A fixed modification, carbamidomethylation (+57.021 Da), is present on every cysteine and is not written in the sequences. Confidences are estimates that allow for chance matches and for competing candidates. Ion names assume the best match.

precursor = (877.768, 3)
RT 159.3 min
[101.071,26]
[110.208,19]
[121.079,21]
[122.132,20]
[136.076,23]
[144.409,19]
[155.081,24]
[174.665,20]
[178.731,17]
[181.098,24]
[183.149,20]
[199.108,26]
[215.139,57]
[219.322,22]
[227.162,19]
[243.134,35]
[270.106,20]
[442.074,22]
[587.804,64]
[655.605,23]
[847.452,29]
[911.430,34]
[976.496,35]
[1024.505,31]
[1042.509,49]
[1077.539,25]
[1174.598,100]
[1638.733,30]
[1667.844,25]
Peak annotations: 847.452: y7; 976.496: y8 +E; 1077.539: y9 +T; 1174.598: y10 +P; 587.804: y10^2; 243.134: b2 +EL; 1042.509: b9; 911.430: b8-H2O; 1024.505: b9-H2O; 1638.733: b15-NH3; 215.139: a2; 181.098: int PT-H2O; 199.108: int PT; 101.071: immonium Q; 136.076: immonium Y
Best candidate: ELSGIHYELQATDPTEMDLEVIK
Posterior probability: 0.90
PTMs: none
Chemical formula: C115H183N27O41S
Share of listed intensity explained: 67%
Bonds covered: 6 of 22
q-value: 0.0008
Source protein: ADF-H domain-containing protein (LOC112278178, A9TF31)
Location: 116-138
Protein's organism: Physcomitrium patens
Neutral mass: 2630.282 Da
Order not fixed by the main ion series: E1-L2, S3-L9, Q10-D13, M17-K23

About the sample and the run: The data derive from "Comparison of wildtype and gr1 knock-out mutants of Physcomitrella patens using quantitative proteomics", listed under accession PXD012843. The origin of the sample is Physcomitrium patens. Experimental condition: material: protonema; treatment: low light; mixed genotypes: wild type background (plastid roGFP2 sensor line) and gr1 knockout. The sample was digested using trypsin. The peptide ions were fragmented by HCD; the mass spectrometer was Q Exactive.